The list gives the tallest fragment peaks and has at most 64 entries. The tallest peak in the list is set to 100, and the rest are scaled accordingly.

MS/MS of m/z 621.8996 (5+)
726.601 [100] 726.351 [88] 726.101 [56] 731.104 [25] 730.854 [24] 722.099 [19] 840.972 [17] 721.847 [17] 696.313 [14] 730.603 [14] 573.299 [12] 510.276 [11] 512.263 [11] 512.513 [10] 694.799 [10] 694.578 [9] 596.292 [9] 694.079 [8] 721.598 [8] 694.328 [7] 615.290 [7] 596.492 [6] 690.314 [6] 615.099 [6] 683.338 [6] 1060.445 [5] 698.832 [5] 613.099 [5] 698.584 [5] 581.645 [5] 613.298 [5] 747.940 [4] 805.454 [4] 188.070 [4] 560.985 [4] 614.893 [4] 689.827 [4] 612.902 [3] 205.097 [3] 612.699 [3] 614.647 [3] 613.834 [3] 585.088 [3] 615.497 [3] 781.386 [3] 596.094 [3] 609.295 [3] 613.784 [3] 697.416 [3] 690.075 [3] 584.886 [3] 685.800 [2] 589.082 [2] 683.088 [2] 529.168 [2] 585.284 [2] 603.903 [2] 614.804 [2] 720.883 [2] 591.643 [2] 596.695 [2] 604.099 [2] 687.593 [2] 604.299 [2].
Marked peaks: {"205.097": "y1", "510.276": "y8++", "573.299": "y15+++", "596.094": "y26^5", "596.292": "y10++", "685.800": "b12-H2O++", "694.799": "b12++", "696.313": "b19+++", "1060.445": "b9"}
Leading candidate: EAC[Carbamidomethyl]TQARNEGRDLAREGGDVIRSAC[Carbamidomethyl]KW (toss-up, 60%); or something unlisted (toss-up, 40%)
Observed mass: 3104.462 Da

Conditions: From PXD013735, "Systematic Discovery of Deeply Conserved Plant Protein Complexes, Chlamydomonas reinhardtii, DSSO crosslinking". Species sampled: Chlamydomonas reinhardtii. Recorded for this sample: run type: fraction series; strain: UTEX 90; material: whole-cell native extract; treatment: DSSO crosslinking (0.5 mM, 1 hour); extract: size exclusion chromatography fraction of native extract; fraction: SEC fraction 15. enzyme=chymotrypsin. Instrument: Orbitrap Fusion Lumos; fragmentation: CID.